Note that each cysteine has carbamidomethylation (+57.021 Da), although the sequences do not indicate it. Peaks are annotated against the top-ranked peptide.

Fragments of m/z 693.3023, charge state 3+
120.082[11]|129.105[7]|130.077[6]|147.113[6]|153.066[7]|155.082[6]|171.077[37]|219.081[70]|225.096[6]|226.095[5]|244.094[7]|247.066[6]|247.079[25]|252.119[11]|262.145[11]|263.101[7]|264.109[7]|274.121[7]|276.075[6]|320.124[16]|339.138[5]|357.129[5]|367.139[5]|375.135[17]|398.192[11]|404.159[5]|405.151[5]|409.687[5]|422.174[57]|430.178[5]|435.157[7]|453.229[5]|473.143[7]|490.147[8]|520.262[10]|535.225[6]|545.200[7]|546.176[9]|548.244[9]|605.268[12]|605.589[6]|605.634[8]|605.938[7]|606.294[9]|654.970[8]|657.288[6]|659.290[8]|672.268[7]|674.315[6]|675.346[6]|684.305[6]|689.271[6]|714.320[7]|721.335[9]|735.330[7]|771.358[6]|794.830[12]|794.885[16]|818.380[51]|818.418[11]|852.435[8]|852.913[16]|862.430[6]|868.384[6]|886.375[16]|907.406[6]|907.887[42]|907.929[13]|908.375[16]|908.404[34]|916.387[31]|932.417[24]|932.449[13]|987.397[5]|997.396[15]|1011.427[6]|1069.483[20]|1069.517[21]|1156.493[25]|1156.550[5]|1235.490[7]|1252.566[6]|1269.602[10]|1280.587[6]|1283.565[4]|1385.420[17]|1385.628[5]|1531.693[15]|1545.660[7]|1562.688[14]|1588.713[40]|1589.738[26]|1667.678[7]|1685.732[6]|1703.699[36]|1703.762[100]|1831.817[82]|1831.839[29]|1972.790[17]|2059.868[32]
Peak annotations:
147.113,y1+
262.145,y2+
422.174,y3+
721.335,y5+
818.380,y6+
932.417,y7+
1069.483,y8+
1269.602,y10+
1531.693,y12+
1588.713,y13+
1703.762,y14+
1831.817,y15+
247.079,b2+
375.135,b3+
404.159,y3-H2O+
405.151,y3-NH3+
1252.566,y10-NH3+
684.305,y11-NH3++
1685.732,y14-H2O+
907.406,y15-H2O++
907.887,y15-NH3++
357.129,b3-H2O+
473.143,b4-NH3+
219.081,a2+
225.096,internal SH
244.094,internal QD
263.101,internal FD
274.121,internal IC
320.124,internal DGF
120.082,immonium F
Sequence: DMQDGFDISHNPWICDK (0.99)
PTMs: only the fixed ones; Elemental formula: C89H128N24O30S2; Calculated mass: 2076.8670 Da; Error: +8.7 ppm; Explained intensity: 46%; Cleavages seen: 12 of 16; Taxon: Mus musculus; Observed mass: 2076.885 Da

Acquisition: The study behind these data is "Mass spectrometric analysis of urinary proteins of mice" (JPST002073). Taxonomy: Mus musculus. Conditions of this sample: material: urine. Enzyme used for proteolysis: trypsin. Acquisition instrument: TripleTOF 5600.